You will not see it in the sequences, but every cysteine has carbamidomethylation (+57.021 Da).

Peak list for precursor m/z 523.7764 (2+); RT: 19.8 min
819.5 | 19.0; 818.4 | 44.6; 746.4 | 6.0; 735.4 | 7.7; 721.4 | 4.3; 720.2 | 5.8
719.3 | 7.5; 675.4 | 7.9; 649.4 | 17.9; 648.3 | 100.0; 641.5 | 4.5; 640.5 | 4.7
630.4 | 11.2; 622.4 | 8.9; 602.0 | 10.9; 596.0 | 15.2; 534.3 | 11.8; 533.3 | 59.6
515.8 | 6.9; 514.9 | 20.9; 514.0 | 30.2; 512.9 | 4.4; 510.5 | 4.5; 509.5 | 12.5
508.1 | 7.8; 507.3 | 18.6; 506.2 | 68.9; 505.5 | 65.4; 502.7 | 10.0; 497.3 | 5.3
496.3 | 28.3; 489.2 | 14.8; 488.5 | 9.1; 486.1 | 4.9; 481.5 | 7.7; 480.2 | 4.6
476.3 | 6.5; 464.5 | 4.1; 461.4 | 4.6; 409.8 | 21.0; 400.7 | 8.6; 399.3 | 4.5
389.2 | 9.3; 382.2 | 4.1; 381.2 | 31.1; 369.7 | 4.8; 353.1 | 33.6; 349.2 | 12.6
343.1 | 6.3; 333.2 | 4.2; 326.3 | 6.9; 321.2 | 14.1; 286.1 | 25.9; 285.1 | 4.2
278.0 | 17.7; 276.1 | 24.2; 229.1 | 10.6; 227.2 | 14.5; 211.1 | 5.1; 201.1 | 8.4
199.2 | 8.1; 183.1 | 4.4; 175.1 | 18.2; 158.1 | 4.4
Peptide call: EVGLDGSITR
How sure: 99%
Monoisotopic mass: 1045.5404 Da; Matched intensity: 46%; Cleavages seen: 8 of 9; Protein: tRNA pseudouridine synthase A-like protein (Tb10.61.0690, Q387U9); Protein's organism: Trypanosoma brucei; Residues the ladder does not order: E1-V2
What each peak is: 158.1 is y1-NH3, 175.1 is y1, 201.1 is a2, 211.1 is b2-H2O, 229.1 is b2, 276.1 is y2, 286.1 is b3, 381.2 is b4-H2O or y7++, 389.2 is y3, 399.3 is b4, 409.8 is y8++, 476.3 is y4, 496.3 is b5-H2O, 497.3 is b5-H2O M+1, 533.3 is y5, 534.3 is y5 M+1, 648.3 is y6, 649.4 is y6 M+1, 818.4 is y8, 819.5 is y8 M+1

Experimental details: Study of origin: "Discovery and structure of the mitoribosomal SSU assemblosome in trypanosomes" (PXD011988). Source species: Trypanosoma brucei brucei TREU927. Sample details: strain: TREU927; material: affinity-purified mitoribosomal small subunit assembly intermediate. Proteins were cut into peptides with trypsin. The experiment used LTQ Orbitrap Elite as its mass spectrometer. Fragments were measured at unit resolution, so match them within 0.5 m/z.